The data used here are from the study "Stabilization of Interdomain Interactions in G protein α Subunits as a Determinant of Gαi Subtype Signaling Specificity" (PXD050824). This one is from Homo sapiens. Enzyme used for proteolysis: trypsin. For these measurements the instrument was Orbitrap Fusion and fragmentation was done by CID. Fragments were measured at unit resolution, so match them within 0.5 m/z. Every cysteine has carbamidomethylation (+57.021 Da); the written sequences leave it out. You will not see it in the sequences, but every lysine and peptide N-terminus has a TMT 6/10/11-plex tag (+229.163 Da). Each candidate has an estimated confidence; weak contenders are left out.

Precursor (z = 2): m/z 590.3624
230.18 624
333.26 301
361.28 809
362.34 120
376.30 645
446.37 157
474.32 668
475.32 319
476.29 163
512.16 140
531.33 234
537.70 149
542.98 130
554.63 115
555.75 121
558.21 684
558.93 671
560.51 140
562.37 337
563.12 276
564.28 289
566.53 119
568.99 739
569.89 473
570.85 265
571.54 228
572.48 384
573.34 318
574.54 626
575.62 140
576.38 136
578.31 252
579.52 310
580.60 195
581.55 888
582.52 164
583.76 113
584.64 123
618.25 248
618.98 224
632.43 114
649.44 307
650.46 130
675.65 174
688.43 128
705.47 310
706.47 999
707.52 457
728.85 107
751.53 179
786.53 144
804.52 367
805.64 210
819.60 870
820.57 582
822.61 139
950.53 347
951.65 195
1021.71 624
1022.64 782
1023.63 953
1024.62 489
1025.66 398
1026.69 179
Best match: MLGSSVK
Confidence: firm
Modifications: only the fixed ones
Theoretical neutral mass: 1178.7099 Da
Mass error: +0.3 ppm
Observed mass: 1178.710 Da
Peak identities: {"706.47": "y5", "581.55": "precursor-H2O^2", "819.60": "y6", "361.28": "b1", "474.32": "b2", "376.30": "y1", "820.57": "y6 iso1", "707.52": "y5 iso1", "804.52": "b6", "562.37": "y3", "705.47": "b5", "649.44": "y4", "333.26": "a1", "618.25": "b4", "531.33": "b3", "805.64": "b6 iso1", "446.37": "a2", "786.53": "b6-H2O", "650.46": "y4 iso1", "362.34": "b1 iso1", "632.43": "y4-NH3"}